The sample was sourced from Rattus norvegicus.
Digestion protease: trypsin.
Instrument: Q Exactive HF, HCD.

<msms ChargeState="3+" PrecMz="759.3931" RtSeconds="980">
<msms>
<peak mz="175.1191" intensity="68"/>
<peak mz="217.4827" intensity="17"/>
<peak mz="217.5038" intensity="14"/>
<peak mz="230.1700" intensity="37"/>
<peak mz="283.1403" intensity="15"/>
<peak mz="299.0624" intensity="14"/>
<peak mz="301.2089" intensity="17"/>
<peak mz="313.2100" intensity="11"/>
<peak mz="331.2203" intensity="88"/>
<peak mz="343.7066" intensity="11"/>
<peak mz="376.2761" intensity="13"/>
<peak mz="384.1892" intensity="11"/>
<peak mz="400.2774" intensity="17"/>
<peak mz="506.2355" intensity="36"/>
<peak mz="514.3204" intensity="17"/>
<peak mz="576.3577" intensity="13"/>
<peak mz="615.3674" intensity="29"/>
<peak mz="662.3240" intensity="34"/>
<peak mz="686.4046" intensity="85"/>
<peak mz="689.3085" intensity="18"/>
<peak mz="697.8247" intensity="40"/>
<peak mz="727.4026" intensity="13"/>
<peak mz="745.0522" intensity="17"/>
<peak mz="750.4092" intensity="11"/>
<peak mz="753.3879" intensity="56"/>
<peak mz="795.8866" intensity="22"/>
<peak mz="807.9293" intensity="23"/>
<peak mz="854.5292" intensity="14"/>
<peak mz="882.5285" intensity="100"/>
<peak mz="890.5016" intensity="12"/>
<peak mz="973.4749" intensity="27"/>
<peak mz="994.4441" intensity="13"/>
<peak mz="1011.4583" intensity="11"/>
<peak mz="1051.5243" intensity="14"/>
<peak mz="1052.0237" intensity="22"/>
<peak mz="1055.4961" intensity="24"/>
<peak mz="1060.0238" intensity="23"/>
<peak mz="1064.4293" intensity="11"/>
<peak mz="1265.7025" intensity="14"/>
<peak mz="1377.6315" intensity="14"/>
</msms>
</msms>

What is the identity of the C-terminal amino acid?
R = arginine.

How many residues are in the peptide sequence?
It has 19 residues.

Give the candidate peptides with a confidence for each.
[TMT6plex]-AVNTAPVPGQTPHDESDRR (firm, 99%)

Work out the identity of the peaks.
{"175.1191": "y1", "230.1700": "cleaved tag", "283.1403": "PGQ internal", "301.2089": "b1", "313.2100": "y2-H2O", "331.2203": "y2", "384.1892": "NTAP internal", "400.2774": "b2", "506.2355": "y8++", "514.3204": "b3", "615.3674": "b4", "662.3240": "y5", "686.4046": "b5", "689.3085": "y12-NH3++", "697.8247": "y12++", "750.4092": "b13++", "753.3879": "prec-H2O+++", "795.8866": "y14++", "807.9293": "b14++", "854.5292": "a7", "882.5285": "b7", "973.4749": "b17++", "994.4441": "y8-NH3", "1011.4583": "y8", "1051.5243": "b18++", "1052.0237": "b18++ isotope", "1265.7025": "b11", "1377.6315": "y12-NH3"}

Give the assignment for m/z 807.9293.
m/z 807.9293, ion b14++, the first 14 residues (AVNTAPVPGQTPHD), charge 2+.